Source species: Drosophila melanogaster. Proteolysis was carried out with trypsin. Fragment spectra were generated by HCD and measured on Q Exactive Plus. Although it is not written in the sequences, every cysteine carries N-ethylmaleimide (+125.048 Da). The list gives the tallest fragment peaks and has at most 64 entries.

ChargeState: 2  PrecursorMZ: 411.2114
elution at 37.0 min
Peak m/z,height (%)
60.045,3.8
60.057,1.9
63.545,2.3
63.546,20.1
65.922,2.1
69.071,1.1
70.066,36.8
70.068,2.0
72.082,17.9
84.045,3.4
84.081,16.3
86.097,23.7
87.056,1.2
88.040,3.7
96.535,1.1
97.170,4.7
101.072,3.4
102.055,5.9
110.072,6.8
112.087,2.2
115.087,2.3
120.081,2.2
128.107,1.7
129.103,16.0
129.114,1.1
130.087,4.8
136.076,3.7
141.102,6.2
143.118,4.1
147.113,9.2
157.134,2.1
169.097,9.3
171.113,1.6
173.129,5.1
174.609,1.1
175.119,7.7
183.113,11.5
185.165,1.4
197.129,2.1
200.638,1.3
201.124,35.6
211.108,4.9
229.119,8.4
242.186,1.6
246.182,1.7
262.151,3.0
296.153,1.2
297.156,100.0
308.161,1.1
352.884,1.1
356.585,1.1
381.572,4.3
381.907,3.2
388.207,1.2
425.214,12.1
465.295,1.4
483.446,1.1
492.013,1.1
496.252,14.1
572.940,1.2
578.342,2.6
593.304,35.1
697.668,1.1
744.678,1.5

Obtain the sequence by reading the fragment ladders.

The uncharged mass of the precursor at m/z 411.2114 (2+) is 820.408 Da.

y ladder from the C-terminus, baseline water + proton = 19.018:
y1 175.119: +156.101 = R
y2 262.151: +87.032 = S
y3 425.214: +163.063 = Y
y4 496.252: +71.038 = A
y5 593.304: +97.052 = P
Step from the last y ion to MH+: 228.11 = a gap (could be D + L/I, or E + V, or M + P, in either order)

Sequence with mass gaps: [228.11 Da]PAYSR.

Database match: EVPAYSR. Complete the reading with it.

228.11 = EV (calculated 228.111)
Whole peptide: calculated 820.408 Da, measured 820.408.

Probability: 98%
Fragment matches: immonium S 60.045, immonium P 70.066, immonium V 72.082, immonium E-H2O 84.045, a1+ 102.055, immonium R-NH3 112.087, immonium R 129.114, immonium Y 136.076, internal-PA-CO 141.102, internal-PA 169.097, y1+ 175.119, internal-VP 197.129, a2+ 201.124, b2-H2O+ 211.108, b2+ 229.119, y2+ 262.151, y5++ 297.156, b3-H2O+ 308.161, y3+ 425.214, y4+ 496.252, y5+ 593.304